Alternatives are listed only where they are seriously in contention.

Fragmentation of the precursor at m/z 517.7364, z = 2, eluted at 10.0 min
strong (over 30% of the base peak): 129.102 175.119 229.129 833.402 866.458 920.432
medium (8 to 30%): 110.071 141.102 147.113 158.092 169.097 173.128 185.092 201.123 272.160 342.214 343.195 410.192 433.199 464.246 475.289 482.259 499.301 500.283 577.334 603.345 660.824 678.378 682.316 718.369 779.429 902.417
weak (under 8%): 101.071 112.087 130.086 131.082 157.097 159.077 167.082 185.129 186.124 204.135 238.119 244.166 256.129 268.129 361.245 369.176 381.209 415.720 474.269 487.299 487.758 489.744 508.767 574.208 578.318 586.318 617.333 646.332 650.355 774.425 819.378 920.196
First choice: NTHSDFASR (98%)
Modifications: none; Monoisotopic mass: 1033.4577 Da; Precursor mass error: +0.5 ppm; Backbone bonds with an ion: 4 of 8; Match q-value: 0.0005; Species: Akkermansia muciniphila; Residues the ladder does not order: S4-S8
Ions assigned: 110.071 = imm H, 112.087 = imm R-17, 158.092 = y1-17, 175.119 = y1, 410.192 = y7(2+), 682.316 = y6, 819.378 = y7, 902.417 = y8-18, 920.432 = y8
Likely co-fragmented peptide: APSTTITTSR, 2+, precursor 517.78. Ions: 169.097 = b2, 256.129 = b3, 464.246 = y4, 577.334 = y5, 678.378 = y6, 779.429 = y7, 866.458 = y8

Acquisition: Organism(s): Akkermansia muciniphila ATCC BAA-835. Conditions of this sample: strain: MucT (ATCC BAA-835); material: cells; medium: basal medium; treatment: vehicle control; time: 12 h. The protease here was trypsin. MS instrument: Orbitrap Exploris 480 | fragmentation: HCD.